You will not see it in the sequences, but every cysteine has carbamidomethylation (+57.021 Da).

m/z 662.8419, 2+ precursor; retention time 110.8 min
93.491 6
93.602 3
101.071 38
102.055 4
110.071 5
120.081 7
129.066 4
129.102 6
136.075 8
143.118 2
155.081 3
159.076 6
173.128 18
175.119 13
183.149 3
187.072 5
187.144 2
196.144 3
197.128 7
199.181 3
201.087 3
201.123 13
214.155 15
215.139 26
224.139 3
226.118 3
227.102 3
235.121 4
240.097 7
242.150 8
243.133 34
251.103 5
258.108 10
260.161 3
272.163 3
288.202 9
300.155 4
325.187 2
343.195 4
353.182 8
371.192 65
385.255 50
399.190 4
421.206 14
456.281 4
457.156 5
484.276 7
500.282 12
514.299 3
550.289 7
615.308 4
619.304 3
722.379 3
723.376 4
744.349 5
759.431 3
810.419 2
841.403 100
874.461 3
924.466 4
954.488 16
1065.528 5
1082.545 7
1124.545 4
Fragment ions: y1 175.119, y2 288.202, y3 385.255, y4 500.282, y5 615.308, y6 744.349, y7 841.403, y7²⁺ 421.206, y8 954.488, y9 1082.545, b2 243.133, b3 371.192, b4 484.276, y9-NH3 1065.528, b3-H2O 353.182, a2 215.139, a3 343.195, a4 456.281, internal QL-CO 214.155, internal PE 227.102, internal EQ-H2O 240.097, internal QL 242.150, internal EQ 258.108, internal PEDD 457.156, imm. Q 101.071, imm. E 102.055
Interpretation: IEQLPEDDPLR [0.99]
Modifications: none; Formula: C57H93N15O21; Precursor error: +1.7 ppm; Cleavages seen: 9 of 10; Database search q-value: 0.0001; Observed mass: 1323.669 Da

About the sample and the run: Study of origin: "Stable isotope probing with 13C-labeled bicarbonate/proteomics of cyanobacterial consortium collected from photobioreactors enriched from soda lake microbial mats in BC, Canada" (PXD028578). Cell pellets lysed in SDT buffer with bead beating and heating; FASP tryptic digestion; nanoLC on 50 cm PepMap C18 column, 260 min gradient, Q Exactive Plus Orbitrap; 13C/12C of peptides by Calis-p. Conditions of this sample: organism: cyanobacterial consortium (Candidatus Phormidium alkaliphilum with heterotrophic bacteria); material: cell pellet; treatment: 13C-bicarbonate (2% 13C); setting: stirred photobioreactor, 16:8 h light:dark. Proteolysis was carried out with trypsin. Precursor fragmentation: HCD.